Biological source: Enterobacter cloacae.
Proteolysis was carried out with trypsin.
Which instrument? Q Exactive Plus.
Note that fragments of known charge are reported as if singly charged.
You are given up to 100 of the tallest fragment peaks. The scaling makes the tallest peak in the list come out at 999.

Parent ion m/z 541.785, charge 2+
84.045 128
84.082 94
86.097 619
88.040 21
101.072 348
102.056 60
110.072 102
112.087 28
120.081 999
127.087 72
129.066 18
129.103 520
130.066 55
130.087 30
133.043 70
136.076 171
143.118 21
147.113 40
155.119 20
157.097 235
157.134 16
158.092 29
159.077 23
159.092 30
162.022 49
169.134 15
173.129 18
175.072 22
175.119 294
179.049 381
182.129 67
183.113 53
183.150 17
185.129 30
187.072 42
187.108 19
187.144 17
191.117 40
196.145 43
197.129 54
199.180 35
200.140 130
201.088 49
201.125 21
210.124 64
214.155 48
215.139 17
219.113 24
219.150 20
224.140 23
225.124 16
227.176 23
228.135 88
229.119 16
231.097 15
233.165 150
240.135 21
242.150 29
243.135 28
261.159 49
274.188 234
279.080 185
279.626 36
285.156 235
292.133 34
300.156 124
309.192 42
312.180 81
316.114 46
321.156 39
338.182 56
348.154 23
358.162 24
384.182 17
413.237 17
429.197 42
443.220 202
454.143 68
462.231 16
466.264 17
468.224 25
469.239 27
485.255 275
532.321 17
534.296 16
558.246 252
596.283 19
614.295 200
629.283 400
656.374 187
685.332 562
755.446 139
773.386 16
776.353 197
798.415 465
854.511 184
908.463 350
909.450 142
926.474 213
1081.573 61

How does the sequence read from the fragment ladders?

The neutral mass calculated from the precursor m/z 541.785 and charge 2+ is 1081.555 Da.

y ions read from the C-terminal end; the starting point is water plus a proton (19.018):
y1 175.119: +156.101 = R
y2 338.182: +163.063 = Y
y3 485.255: +147.073 = F
y4 614.295: +129.040 = E
y5 685.332: +71.037 = A
y6 798.415: +113.083 = L/I
y7 926.474: +128.059 = Q
From the end of the y ladder to the whole peptide (MH+): 156.09 = a gap (could be R, or G + V, in either order)

b ions: N-terminus first, starting mass one proton (1.007):
b(n) 157.097: +156.090 = a gap (could be R, or G + V, in either order)
b(n) 285.156: +128.059 = Q

What the steps support is [156.090]QLAEFYR; they leave the rest open. I and L are not distinguished.

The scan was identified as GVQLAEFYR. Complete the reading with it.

156.090 Da is GV, whose residues add up to 156.090.
Calculated mass 1081.556 Da; observed 1081.555 Da.

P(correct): 99%
Annotated peaks: y1 at 175.119, y2 at 338.182, y3 at 485.255, y4 at 614.295, y5 at 685.332, y6 at 798.415, y7 at 926.474, b2 at 157.097, b3 at 285.156, y1-NH3 at 158.092, y2-NH3 at 321.156, y3-NH3 at 468.224, y4-H2O at 596.283, y7-NH3 at 909.450, a2 at 129.103, internal LA-CO at 157.134, internal LA at 185.129, internal VQ-CO at 200.140, internal AE at 201.088, internal QL-CO at 214.155, internal VQ at 228.135, internal QL at 242.150, internal AEF at 348.154, immonium E-H2O at 84.045, immonium L/I at 86.097, immonium Q at 101.072, immonium E at 102.056, immonium R-NH3 at 112.087, immonium F at 120.081, immonium Y at 136.076